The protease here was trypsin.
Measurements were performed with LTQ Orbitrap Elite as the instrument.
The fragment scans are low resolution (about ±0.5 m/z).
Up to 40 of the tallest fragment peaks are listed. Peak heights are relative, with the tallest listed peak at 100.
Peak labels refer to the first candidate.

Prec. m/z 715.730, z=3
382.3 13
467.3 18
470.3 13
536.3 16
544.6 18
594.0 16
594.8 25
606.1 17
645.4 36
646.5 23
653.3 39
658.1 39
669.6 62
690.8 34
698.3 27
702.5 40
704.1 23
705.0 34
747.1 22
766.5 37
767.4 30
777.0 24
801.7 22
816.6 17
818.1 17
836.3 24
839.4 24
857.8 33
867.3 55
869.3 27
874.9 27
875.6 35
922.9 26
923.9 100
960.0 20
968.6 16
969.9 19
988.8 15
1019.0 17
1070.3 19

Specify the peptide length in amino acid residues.
Number of residues: 19.

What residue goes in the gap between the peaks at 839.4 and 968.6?
That is a gap of 129.2, so it matches glutamate (E) (residue mass 129.0).

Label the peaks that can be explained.
- y6, 669.6
- y8, 839.4
- y9, 968.6
- y13++, 702.5
- y15++, 816.6
- y17++, 923.9
- y16++ or b16++, 867.3

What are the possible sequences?
* YK[Label:13C(6)15N(2)]ITDIIGK[Label:13C(6)15N(2)]EEGLGAENLR[Label:13C(6)15N(4)]: 99%

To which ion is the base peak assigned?
The ion y17++ gives the peak at m/z 923.9; it corresponds to the last 17 residues (ITDIIGKEEGLGAENLR), charge 2+.